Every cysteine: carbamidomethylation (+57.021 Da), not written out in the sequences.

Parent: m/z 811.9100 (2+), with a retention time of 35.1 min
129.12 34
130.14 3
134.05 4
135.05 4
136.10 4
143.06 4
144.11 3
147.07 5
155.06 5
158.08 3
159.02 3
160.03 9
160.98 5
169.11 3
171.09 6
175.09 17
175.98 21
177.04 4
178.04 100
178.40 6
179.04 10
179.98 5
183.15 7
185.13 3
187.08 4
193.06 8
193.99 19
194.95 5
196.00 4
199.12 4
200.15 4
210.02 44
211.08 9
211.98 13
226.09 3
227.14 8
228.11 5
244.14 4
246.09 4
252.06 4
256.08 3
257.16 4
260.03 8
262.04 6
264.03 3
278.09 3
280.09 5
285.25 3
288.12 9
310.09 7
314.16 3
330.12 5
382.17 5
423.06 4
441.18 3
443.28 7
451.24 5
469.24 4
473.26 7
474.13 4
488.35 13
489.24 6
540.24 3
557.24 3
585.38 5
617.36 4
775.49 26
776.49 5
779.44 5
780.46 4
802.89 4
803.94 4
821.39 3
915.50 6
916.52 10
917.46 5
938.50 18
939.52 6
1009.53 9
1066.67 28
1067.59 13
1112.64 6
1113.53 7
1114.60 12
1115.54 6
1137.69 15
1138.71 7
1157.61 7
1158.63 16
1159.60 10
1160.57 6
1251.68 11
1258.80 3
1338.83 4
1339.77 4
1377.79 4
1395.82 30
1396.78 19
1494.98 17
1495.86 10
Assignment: KVGSNAGAYGTEALER (0.99)
Formula: C68H111N21O25
Error: -0.3 ppm
Share of listed intensity explained: 30%
Backbone bonds with an ion: 11 of 15
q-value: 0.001
Precursor neutral mass: 1621.805 Da
Cleavage: one end was not made by the enzyme
Labelled peaks:
175.09  y1
285.25  b3
469.24  b5-NH3
488.35  y4
489.24  y4 13C
775.49  y7
776.49  y7 13C
938.50  y8
939.52  y8 13C
1009.53  y9
1066.67  y10
1067.59  y10 13C
1137.69  y11
1138.71  y11 13C
1251.68  y12
1338.83  y13
1339.77  y13 13C
1377.79  y14-H2O
1395.82  y14
1396.78  y14 13C
1494.98  y15
1495.86  y15 13C

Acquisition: Cleavage enzyme: trypsin. Fragmentation: HCD. Fragment tolerance: 0.5 m/z.